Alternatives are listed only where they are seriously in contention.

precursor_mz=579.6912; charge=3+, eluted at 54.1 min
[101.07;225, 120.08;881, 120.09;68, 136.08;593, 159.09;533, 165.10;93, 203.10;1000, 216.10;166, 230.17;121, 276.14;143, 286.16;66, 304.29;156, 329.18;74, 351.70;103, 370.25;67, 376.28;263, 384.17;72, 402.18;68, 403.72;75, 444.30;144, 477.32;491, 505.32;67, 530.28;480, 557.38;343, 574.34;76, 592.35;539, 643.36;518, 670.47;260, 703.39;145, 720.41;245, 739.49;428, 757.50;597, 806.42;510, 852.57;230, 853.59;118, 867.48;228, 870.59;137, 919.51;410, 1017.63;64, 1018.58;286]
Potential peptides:
* (+229.16)-TLLLSIFQDTK(+229.16) - 0.99
Modified residues: a TMT 6/10/11-plex tag on the N-terminus and a TMT 6/10/11-plex tag on K11 | Chemical formula: C75[13C]8H139N15[15N]2O22 | Error: +1.6 ppm | Explained intensity: 51% | Neutral mass: 1736.052 Da
Ion assignments: {"120.08": "F immonium", "757.50": "b5+", "592.35": "y3+", "477.32": "y2+", "739.49": "b5-H2O+", "557.38": "b3+", "376.28": "y1+", "670.47": "b4+", "720.41": "y4+", "852.57": "b6-H2O+", "867.48": "y5+", "101.07": "Q immonium", "703.39": "y4-NH3+", "444.30": "b2+", "276.14": "int FQ", "870.59": "b6+", "230.17": "whole tag", "351.70": "y4-H2O++", "574.34": "y3-H2O+"}

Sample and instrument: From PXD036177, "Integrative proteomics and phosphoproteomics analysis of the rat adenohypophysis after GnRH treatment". The material is from Rattus norvegicus. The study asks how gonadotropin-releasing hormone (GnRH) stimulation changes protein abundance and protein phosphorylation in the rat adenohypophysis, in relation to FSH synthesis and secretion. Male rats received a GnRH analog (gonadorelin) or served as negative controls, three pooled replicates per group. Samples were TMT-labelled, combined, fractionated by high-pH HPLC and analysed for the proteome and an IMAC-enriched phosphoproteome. Experimental condition: material: adenohypophysis; multiplexed conditions: negative control and GnRH (gonadorelin) treated. The enzyme used for digestion was trypsin. Run on Q Exactive HF, fragmented with HCD.